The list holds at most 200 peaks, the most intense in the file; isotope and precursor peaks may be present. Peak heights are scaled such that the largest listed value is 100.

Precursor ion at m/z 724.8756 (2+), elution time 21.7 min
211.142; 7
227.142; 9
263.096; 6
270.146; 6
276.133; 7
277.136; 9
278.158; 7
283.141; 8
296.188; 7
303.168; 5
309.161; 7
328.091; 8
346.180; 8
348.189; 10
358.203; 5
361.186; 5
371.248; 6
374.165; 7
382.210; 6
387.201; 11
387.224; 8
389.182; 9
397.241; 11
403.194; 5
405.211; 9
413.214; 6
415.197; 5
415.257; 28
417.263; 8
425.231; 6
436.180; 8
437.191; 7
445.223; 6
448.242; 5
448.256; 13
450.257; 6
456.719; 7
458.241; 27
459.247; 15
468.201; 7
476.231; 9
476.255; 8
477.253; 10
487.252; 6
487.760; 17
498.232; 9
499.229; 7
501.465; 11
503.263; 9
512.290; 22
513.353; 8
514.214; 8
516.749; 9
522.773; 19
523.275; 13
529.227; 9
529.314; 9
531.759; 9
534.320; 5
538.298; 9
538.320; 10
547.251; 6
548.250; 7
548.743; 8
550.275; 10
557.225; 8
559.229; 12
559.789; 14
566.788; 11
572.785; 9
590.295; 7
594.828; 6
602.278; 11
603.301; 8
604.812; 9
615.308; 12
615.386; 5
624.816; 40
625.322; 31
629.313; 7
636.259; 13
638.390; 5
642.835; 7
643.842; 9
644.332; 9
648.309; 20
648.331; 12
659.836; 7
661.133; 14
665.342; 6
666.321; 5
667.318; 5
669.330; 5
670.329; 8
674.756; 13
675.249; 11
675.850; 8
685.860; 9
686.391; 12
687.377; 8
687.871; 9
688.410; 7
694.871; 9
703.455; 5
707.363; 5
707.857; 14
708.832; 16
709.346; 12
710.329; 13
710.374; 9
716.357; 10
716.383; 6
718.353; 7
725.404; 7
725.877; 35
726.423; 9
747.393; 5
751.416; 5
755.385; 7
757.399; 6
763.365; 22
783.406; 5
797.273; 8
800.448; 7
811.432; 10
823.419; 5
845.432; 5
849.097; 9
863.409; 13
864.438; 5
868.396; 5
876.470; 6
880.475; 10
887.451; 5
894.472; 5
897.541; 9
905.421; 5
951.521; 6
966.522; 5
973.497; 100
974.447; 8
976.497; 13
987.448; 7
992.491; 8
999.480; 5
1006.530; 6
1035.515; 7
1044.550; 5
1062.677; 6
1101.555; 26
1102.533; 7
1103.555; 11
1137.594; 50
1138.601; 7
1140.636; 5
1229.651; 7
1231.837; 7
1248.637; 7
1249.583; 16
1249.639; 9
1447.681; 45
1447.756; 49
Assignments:
276.133  int. FGA
348.189  b3
387.201  b4-H2O
405.211  b4
436.180  y3
448.256  a5
458.241  b5-H2O
459.247  b5-H2O 13C
476.255  b5
487.252  y8^2
522.773  y9^2
523.275  y9^2 13C
538.320  int. PLDVL
624.816  y11^2
625.322  y11^2 13C
648.331  y5
665.342  y12-H2O^2
686.391  b7
716.357  precursor-NH3^2
763.365  y6
783.406  b8-H2O
973.497  y8
1044.550  y9
1101.555  y10
1248.637  y11
1249.639  y11 13C
First choice: TVFGAPLDVLC[Carbamidomethyl]EK
Match probability: 0.99
Elemental formula: C65H105N15O20S
Intensity explained: 26%
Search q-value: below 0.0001
Protein match: Rho-GTPase-activating protein LRG1 (LRG1, P35688)
Position in protein: 726-738
Measured neutral mass: 1447.737 Da
Order not shown by the fragments: T1-V2, P6-L7, V9-L10, C11-K13

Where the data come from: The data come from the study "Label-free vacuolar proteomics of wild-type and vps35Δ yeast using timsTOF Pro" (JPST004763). Taxon: Saccharomyces cerevisiae. Conditions of this sample: strain: BY4741; material: isolated vacuoles; genotype: vps35 deletion; time: stationary phase. The peptides result from digestion with trypsin. Acquisition was done on timsTOF Pro.